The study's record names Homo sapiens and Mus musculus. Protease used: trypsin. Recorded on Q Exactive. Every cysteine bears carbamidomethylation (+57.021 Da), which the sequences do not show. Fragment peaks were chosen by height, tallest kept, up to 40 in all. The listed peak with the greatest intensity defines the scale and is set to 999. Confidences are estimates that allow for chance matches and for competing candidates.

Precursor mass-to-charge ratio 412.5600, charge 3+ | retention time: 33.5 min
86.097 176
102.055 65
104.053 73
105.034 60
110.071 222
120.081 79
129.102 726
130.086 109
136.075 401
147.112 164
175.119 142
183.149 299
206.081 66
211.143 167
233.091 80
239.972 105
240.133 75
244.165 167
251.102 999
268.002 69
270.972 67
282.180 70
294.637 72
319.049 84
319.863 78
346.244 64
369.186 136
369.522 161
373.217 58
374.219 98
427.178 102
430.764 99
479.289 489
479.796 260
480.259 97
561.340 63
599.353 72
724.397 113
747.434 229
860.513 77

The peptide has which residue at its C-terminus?
Lysine (K)

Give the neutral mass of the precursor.
The calculation (m/z − 1.00728) × 3 returns 1234.658 Da.

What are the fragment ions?
86.097,immonium L/I
129.102,y1-H2O
130.086,y1-NH3
136.075,immonium Y
147.112,y1
183.149,PL-CO internal
211.143,PL internal
251.102,a2
282.180,PLA internal
319.863,y9+++
346.244,y3
374.219,y7++
430.764,y8++
479.289,y9++
747.434,y7
860.513,y8

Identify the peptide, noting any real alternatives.
DYPLASKDAKK (prob. 0.99)